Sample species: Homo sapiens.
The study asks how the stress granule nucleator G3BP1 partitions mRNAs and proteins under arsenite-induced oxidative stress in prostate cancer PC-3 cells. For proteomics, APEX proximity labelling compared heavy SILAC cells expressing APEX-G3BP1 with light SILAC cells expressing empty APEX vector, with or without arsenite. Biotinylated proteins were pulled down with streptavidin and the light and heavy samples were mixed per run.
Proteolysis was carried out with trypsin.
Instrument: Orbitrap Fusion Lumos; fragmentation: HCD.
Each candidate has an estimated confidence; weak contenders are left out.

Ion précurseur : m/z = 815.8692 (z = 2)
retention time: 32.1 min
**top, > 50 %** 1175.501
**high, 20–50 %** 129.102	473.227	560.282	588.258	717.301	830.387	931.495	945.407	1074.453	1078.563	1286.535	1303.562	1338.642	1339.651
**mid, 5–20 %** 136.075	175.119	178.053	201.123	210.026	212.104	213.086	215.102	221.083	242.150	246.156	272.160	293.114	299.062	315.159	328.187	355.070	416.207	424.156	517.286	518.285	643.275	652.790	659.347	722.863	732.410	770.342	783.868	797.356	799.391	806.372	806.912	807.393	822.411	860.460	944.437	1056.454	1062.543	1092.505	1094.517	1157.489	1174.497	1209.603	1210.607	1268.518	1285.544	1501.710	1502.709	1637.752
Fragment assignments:
315.16 y2
416.21 y3
473.23 y4
588.26 y5
717.30 y6
830.39 y7
945.41 y8
1074.45 y9
1175.50 y10
1303.56 y11
215.10 b2
328.19 b3
1056.45 y9-18
1157.49 y10-18
1285.54 y11-18
1286.54 y11-17
643.28 y11-18^2
Sequence: VDIQTEDLEDGTC[Carbamidomethyl]K[Label:13C(6)15N(2)], 0.99
Monoisotopic mass: 1629.7283 Da
Precursor mass error: -2.7 ppm
Explained intensity: 39%
Bonds covered: 11 of 13
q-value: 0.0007
From protein: Filamin-B (FLNB, O75369)
Location: 2045-2058
Stretches of unproven order: V1-D2, C13-K14